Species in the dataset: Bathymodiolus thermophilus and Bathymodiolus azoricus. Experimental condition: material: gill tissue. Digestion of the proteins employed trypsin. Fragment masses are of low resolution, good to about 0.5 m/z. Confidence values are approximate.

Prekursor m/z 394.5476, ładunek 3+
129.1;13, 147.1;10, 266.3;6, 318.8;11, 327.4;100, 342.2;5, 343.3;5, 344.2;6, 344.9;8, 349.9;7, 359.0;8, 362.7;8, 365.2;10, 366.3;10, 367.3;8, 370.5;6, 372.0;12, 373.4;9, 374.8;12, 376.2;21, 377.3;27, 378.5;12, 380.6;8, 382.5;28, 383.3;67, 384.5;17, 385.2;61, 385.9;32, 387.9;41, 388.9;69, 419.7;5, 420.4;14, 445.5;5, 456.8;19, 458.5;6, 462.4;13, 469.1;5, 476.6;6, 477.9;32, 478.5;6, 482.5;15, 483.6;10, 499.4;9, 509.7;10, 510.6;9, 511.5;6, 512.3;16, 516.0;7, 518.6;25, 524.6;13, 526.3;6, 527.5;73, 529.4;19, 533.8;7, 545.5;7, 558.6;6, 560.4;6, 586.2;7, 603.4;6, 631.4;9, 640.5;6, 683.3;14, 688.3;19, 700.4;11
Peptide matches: {"KVDADGNVVHK": "99%"}
Theoretical neutral mass: 1180.6200 Da
Neutral mass: 1180.621 Da
Peak assignments:
y_1-H2O 129.1
y_1 147.1
y_2-H2O 266.3
y_6²⁺ 327.4
b_3 343.3
y_3 383.3
y_7²⁺ 385.2
precursor-H2O³⁺ 388.9
y_8²⁺ 420.4
y_9²⁺ 477.9
y_4 482.5
b_10²⁺ or y_10-H2O²⁺ 518.6
y_10²⁺ 527.5
b_5 529.4
b_6 586.2
b_7 700.4